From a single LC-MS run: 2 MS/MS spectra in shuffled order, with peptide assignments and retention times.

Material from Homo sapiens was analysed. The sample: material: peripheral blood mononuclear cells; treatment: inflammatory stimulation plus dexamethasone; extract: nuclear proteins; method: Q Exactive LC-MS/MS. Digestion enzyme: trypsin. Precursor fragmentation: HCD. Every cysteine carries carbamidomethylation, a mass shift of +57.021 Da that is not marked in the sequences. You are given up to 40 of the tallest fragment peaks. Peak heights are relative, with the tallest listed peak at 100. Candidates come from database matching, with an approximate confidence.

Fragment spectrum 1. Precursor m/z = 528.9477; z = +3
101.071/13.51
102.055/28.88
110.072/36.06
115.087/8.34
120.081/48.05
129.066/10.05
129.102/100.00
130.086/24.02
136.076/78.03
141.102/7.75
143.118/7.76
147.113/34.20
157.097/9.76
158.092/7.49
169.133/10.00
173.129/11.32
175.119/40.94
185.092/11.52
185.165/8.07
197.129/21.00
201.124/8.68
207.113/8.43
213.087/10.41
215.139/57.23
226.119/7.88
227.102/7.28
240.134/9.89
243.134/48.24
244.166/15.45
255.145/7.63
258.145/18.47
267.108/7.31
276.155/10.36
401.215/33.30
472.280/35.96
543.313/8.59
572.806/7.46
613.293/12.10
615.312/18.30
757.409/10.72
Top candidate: IEIPSCKDVAPVEK
Chance of being right: 99%
Alternatives: nothing close
Fragment annotation: 102.06 is imm E; 129.10 is y1-H2O; 130.09 is y1-NH3; 147.11 is y1; 215.14 is a2; 243.13 is b2; 258.15 is y2-H2O; 276.16 is y2; 472.28 is y4; 543.31 is y5; 615.31 is y11++; 757.41 is y7
RT (min): 59.2

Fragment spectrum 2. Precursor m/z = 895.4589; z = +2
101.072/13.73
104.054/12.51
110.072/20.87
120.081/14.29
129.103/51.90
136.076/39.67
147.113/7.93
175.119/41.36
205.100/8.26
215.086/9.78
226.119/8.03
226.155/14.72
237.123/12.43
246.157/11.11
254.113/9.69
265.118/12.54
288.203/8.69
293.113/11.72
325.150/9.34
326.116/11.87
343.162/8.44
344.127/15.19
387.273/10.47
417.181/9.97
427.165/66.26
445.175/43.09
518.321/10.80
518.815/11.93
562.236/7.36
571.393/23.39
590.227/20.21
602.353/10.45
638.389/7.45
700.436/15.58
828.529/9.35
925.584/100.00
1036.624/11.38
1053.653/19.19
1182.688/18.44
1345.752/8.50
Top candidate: (pyro)-QTMTYEQPKEAIVIR
Chance of being right: 99%
Alternatives: nothing close
Fragment annotation: 101.07 is imm Q; 104.05 is imm M; 136.08 is imm Y; 175.12 is y1; 226.12 is int. QP; 226.16 is int. PK; 237.12 is int. TY-CO; 265.12 is int. TY; 288.20 is y2; 293.11 is int. YE; 326.12 is b3-H2O; 344.13 is b3; 387.27 is y3; 417.18 is a4; 427.17 is b4-H2O; 445.18 is b4; 518.32 is y9-H2O++; 518.82 is y9-NH3++; 571.39 is y5; 590.23 is b5-H2O; 638.39 is int. PKEAIV; 700.44 is y6; 828.53 is y7; 925.58 is y8; 1036.62 is y9-NH3; 1053.65 is y9; 1182.69 is y10; 1345.75 is y11
RT (min): 104.9